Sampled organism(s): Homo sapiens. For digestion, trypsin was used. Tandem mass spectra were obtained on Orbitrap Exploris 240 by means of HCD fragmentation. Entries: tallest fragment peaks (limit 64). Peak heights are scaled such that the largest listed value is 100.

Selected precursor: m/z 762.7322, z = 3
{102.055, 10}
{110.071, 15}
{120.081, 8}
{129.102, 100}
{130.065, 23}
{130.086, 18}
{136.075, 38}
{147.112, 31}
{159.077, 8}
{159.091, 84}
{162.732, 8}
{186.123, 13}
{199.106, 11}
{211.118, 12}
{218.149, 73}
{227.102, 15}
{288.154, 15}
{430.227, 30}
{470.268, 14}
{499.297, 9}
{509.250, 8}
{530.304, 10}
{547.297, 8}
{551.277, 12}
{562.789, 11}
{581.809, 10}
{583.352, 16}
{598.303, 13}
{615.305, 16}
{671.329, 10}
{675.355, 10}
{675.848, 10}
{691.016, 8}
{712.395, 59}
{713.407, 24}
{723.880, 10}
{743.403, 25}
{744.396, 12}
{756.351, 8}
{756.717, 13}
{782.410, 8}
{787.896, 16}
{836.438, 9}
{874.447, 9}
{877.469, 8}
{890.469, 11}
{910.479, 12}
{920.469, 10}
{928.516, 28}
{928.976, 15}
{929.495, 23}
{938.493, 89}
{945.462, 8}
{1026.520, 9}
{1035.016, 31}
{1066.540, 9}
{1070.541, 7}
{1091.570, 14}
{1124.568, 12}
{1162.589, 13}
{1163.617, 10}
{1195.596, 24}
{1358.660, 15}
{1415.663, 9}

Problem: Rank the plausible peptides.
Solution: ARLEIEPEWAYGKKGQPDAK
Conf.: 99%

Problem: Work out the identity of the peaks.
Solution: y1 147.112; y2 218.149; y4 430.227; y6 615.305; y7 743.403; y9 928.516; y10 1091.570; y11^2 581.809; y14^2 787.896; b4 470.268; b5 583.352; b6 712.395; b8 938.493; b9 1124.568; b9^2 562.789; b10 1195.596; b10^2 598.303; b11 1358.660; b12 1415.663; b14^2 836.438; b16^2 928.976; b18^2 1035.016; b19^2 1070.541; y1-H2O 129.102; y1-NH3 130.086; b2-NH3 211.118; b8-H2O 920.469; b11-NH3^2 671.329; b18-NH3^2 1026.520; parent-H2O^3 756.717; int GK 186.123; int EP-CO 199.106; int EP 227.102; Imm-E 102.055; Imm-Y 136.075; Imm-W 159.091

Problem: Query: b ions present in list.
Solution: b4, b5, b6, b8, b9, b10, b11, b12, b14, b16, b18 and b19.

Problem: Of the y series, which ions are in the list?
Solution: y1, y2, y4, y6, y7, y9, y10, y11 and y14.